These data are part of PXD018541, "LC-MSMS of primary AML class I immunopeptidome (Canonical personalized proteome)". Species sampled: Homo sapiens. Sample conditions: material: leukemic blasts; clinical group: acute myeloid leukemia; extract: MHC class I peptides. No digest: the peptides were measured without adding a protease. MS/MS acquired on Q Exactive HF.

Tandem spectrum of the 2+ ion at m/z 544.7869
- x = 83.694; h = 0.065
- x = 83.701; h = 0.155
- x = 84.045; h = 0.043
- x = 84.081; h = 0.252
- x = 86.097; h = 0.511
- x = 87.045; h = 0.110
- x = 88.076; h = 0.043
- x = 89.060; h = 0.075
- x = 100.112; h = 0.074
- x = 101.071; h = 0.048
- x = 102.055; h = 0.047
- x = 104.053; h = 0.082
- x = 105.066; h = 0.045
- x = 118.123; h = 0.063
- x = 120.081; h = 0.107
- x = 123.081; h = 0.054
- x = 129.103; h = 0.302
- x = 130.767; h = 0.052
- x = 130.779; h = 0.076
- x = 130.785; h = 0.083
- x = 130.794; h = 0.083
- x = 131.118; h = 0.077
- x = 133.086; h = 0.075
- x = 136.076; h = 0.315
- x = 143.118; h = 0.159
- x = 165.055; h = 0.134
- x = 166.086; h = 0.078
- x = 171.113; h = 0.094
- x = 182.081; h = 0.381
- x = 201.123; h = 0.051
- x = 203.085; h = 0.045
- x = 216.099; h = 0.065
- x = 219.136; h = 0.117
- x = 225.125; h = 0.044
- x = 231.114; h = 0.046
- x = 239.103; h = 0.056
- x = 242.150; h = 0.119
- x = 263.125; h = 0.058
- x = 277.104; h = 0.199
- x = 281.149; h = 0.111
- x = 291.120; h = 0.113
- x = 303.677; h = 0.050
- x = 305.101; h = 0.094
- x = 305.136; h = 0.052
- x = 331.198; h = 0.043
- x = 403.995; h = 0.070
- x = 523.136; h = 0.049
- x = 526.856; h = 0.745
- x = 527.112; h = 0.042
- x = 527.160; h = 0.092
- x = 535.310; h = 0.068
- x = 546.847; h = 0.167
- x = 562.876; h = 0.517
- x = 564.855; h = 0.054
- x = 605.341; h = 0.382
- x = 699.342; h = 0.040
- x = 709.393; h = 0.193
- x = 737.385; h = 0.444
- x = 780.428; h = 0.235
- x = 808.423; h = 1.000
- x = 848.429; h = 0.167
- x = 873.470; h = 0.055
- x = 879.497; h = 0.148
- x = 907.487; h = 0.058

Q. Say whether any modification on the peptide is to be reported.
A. The answer is no.

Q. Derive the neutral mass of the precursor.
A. By the relation M = (m/z − 1.00728) × 2, M is 1087.559 Da.

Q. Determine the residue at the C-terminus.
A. Residue: tyrosine (Y).

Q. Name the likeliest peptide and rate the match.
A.
#1 GLARHAMAVY | confident

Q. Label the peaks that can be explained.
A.
86.097,imm L/I
104.053,imm M
136.076,imm Y
143.118,a2
171.113,b2
182.081,y1
242.150,b3
281.149,y2
303.677,b6^2+
535.310,b5
709.393,a7
737.385,b7
780.428,a8
808.423,b8
879.497,a9
907.487,b9